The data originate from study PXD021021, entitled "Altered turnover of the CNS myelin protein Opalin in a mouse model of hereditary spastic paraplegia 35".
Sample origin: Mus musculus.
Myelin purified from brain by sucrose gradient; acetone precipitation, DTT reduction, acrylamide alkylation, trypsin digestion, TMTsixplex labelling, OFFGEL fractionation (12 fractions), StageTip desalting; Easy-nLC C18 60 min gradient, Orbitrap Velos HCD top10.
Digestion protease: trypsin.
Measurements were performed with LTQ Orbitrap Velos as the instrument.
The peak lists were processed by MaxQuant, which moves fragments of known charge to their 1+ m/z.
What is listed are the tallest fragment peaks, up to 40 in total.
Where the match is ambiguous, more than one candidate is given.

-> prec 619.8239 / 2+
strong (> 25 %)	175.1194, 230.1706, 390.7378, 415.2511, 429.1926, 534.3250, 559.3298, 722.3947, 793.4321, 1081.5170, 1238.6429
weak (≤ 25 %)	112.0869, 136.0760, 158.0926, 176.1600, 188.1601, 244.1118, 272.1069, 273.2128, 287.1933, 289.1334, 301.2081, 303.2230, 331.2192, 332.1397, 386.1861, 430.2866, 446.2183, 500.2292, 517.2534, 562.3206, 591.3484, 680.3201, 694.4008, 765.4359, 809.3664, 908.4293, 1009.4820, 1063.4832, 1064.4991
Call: (+229.16)-TVEYAPC(+71.04)R
Certainty: confident, 99%
Other candidates: n/a
Mods: a TMT 6/10/11-plex tag on the N-terminus and propionamide on C7
Theoretical neutral mass: 1237.6328 Da
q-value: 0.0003
From protein: Integrin alpha-V (Itgav, P43406)
Protein positions: 166-173
Protein's organism: Mus musculus
Residues whose order the peaks leave open: P6-C7
Explained peaks: 112.0869 immonium R-NH3, 136.0760 immonium Y, 158.0926 y1-NH3, 175.1194 y1, 230.1706 intact tag, 244.1118 internal PC(+71.04)-CO, 272.1069 internal PC(+71.04), 303.2230 a1, 331.2192 b1, 332.1397 y2-NH3, 429.1926 y3-NH3, 430.2866 b2, 446.2183 y3, 500.2292 y4-NH3, 517.2534 y4, 559.3298 b3, 680.3201 y5, 694.4008 a4, 722.3947 b4, 765.4359 a5, 793.4321 b5, 809.3664 y6, 908.4293 y7, 1238.6429 parent